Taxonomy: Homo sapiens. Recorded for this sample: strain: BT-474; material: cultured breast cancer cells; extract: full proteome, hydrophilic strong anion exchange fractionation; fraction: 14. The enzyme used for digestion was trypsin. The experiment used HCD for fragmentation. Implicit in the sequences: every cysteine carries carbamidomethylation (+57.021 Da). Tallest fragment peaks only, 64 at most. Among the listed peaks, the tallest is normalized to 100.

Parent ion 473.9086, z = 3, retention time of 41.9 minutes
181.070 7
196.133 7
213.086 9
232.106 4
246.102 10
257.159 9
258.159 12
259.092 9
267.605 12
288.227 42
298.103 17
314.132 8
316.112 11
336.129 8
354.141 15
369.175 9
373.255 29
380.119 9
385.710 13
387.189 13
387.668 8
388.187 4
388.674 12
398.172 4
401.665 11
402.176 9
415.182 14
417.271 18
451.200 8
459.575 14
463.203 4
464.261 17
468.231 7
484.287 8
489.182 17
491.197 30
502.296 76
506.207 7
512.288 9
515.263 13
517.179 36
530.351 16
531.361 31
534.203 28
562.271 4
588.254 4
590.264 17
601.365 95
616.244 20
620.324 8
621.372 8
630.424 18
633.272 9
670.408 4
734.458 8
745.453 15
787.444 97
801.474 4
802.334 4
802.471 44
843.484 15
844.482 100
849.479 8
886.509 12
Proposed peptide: (+43.01)-HSEHVWVEVVR (99%)
PTMs: carbamylation on the N-terminus; Calculated monoisotopic mass: 1418.7055 Da; Matched intensity: 39%; Bonds covered: 7 of 10; From protein: Protein-arginine deiminase type-2 (PADI2, Q9Y2J8); Protein positions: 44-54; Organism: Homo sapiens; Measured neutral mass: 1418.704 Da; Order not shown by the fragments: S2-E3, V9-R11
What each peak is:
y6	787.444
y5	601.365
y4	502.296
y3	373.255
b4	534.203
SEH internal	354.141
y6-NH3++	385.710
y7	886.509
b4++	267.605
y2-NH3	257.159
y8++	512.288
b5	633.272
y4-H2O	484.287
y10++	620.324
SEH-H2O internal	336.129
p-NH3+++	468.231
a4	506.207
b1	181.070